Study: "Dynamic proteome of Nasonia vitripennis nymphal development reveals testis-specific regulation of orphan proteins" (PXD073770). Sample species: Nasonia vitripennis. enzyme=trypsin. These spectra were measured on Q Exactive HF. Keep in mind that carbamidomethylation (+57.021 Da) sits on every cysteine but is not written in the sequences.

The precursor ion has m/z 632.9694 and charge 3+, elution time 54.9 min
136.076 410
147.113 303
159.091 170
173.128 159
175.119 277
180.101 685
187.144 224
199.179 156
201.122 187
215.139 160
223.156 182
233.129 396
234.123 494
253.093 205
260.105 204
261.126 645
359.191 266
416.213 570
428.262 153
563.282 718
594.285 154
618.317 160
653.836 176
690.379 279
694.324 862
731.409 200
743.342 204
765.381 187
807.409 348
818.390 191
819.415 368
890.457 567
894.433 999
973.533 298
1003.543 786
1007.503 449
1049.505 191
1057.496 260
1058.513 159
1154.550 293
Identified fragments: [(147.113, "y1"), (359.191, "y3"), (180.101, "y3^2"), (416.213, "y4"), (563.282, "y5"), (694.324, "y6"), (807.409, "y7"), (894.433, "y8"), (1057.496, "y9"), (1154.550, "y10"), (743.342, "b6"), (818.390, "b14^2"), (234.123, "a2"), (173.128, "internal SI-28"), (201.122, "internal SI"), (253.093, "internal HD"), (136.076, "Y immonium")]
Suggested sequence: NFHDKTPYSIMFGPDK (firm)
Modified residues: none; Calculated monoisotopic mass: 1895.8876 Da; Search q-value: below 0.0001; Source protein: Calnexin (100124226, A0A7M7QIR3); Protein positions: 170-185; Stretches of unproven order: N1-T6